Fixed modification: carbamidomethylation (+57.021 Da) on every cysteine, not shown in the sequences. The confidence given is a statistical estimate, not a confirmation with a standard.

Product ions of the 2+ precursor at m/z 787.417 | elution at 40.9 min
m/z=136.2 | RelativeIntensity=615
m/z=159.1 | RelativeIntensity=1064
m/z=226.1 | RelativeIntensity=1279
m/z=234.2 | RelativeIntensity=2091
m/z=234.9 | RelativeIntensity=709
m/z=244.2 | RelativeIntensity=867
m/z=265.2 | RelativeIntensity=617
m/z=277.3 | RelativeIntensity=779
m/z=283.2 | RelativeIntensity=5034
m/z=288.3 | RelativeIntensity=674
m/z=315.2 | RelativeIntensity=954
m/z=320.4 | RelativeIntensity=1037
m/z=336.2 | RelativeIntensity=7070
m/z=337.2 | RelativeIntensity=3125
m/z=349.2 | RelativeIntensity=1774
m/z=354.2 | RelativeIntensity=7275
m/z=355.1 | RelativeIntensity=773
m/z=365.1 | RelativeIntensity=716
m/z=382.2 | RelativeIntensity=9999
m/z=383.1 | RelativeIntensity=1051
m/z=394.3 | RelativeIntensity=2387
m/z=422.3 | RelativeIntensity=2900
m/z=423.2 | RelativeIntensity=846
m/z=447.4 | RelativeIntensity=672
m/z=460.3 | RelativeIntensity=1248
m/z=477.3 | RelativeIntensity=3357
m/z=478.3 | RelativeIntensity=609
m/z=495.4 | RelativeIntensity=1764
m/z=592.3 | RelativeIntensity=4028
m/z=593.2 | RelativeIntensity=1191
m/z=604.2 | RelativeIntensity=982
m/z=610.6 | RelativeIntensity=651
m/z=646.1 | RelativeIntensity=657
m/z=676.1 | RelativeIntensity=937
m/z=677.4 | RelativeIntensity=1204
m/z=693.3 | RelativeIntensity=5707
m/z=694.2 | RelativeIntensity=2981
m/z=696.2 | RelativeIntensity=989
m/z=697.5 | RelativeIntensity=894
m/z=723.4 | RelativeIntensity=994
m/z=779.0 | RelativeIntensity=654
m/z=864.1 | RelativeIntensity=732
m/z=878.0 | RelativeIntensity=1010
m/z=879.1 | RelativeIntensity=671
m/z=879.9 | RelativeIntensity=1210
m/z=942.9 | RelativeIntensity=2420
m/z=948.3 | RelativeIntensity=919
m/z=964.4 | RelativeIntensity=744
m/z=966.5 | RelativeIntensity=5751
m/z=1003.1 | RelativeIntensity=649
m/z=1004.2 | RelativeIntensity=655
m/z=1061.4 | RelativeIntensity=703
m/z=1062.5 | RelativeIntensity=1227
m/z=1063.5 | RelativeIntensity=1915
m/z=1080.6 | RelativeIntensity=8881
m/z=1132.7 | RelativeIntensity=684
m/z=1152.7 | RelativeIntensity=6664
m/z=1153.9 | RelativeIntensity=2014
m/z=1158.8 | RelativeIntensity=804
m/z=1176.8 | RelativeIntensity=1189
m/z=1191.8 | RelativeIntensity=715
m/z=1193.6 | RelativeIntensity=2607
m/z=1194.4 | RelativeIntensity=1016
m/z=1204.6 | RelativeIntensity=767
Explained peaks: 288.3 -> y2 +LR | 1152.7 -> y10 | 422.3 -> b5 | 394.3 -> a5 | 423.2 -> b5 iso1 | 1153.9 -> y10 iso1
Ranking:
- GGLGHPLPELADELR	high, 85%
Chemical formula: C69H112N20O22; Intensity explained: 12%; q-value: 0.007; Organism: Homo sapiens; Measured neutral mass: 1572.819 Da

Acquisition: Organisms in this study: Homo sapiens and Human coronavirus OC43. Sample details: strain: HEK293; material: cells. For digestion, trypsin was used. Instrument and fragmentation method: Orbitrap Fusion Lumos, HCD. Fragments were measured at unit resolution, so match them within 0.5 m/z.